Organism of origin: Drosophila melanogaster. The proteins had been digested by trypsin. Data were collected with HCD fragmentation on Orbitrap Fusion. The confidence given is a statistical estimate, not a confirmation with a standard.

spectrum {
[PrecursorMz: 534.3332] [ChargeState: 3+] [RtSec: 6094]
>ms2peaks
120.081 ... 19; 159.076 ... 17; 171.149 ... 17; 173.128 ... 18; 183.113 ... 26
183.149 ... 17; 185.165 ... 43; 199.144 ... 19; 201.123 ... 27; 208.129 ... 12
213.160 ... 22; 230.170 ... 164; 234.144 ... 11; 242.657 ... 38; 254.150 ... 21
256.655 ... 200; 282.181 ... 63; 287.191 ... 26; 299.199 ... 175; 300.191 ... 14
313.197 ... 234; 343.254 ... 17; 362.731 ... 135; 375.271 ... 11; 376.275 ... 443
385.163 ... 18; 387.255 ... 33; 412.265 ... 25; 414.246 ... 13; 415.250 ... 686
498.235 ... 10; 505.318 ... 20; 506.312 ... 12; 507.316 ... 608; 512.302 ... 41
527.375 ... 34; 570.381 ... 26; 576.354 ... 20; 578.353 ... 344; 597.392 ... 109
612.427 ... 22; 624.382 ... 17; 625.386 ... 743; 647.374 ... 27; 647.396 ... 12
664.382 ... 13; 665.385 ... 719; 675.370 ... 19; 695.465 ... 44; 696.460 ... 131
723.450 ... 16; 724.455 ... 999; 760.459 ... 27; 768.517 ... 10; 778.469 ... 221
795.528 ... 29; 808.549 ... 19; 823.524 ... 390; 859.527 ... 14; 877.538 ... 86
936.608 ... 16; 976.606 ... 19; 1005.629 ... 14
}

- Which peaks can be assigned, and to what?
  159.076: int SA
171.149: int VV-CO
173.128: int LS-CO
183.113: int LS-H2O
185.165: int LV-CO
199.144: int VV
201.123: int LS
213.160: int LV
230.170: tag ion
282.181: int VLS-H2O
287.191: b1
300.191: int VLS
376.275: y1
387.255: a2
415.250: b2
507.316: y2
512.302: b3
578.353: y3
597.392: a4
625.386: b4
647.374: y4-H2O
665.385: y4
696.460: a5
724.455: b5
760.459: y5-H2O
778.469: y5
795.528: a6
823.524: b6
859.527: y6-H2O
877.538: y6
936.608: b7
976.606: y7
1005.629: b8-H2O

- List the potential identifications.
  {"[TMT6plex]-GQPLVVLSAMK[TMT6plex]": 0.99}

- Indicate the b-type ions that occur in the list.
  b1, b2, b3, b4, b5, b6 and b7.